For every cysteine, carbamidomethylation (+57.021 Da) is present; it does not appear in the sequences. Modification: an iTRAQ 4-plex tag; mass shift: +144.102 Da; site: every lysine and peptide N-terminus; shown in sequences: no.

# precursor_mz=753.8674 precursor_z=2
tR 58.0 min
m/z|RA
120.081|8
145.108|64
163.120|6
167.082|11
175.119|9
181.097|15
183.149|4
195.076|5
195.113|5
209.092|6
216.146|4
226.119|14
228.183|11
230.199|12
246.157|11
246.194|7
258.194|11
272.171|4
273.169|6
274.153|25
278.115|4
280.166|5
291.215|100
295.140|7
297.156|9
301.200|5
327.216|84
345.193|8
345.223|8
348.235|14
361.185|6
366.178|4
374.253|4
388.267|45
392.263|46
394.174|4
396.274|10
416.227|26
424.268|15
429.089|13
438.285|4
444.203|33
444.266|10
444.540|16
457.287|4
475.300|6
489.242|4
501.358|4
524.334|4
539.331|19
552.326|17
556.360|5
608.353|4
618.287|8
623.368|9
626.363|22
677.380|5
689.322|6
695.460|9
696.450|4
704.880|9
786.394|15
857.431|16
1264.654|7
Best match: LS[Phospho]PQACSFTK
Confidence: 99%
Alternatives: none found
Elemental formula: C57[13C]6H104N15[15N]2O21PS | Error: +0.6 ppm | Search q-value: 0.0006 | Protein match: Zinc finger protein 318 (ZNF318, Q5VUA4) | Protein positions: 1855-1864 | Measured neutral mass: 1505.720 Da
Peak annotations: 120.081 = immonium F; 145.108 = cleaved tag; 226.119 = int PQ; 230.199 = a1; 258.194 = b1; 291.215 = y1; 297.156 = int PQA; 327.216 = b2-H3PO4; 374.253 = y2-H2O; 392.263 = y2; 424.268 = b3-H3PO4; 539.331 = y3; 552.326 = b4-H3PO4; 608.353 = y4-H2O; 623.368 = b5-H3PO4; 626.363 = y4; 704.880 = prec-H3PO4²⁺; 786.394 = y5; 857.431 = y6

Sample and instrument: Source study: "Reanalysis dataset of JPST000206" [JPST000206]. Origin (species): Homo sapiens. The sample: strain: HCT116; material: cells; extract: IMAC phosphopeptide enrichment; itraq mix: metastatic clone (116, 117) and non-metastatic parent clone (114, 115). Protein digestion was performed with trypsin. For these measurements the instrument was LTQ Orbitrap Velos.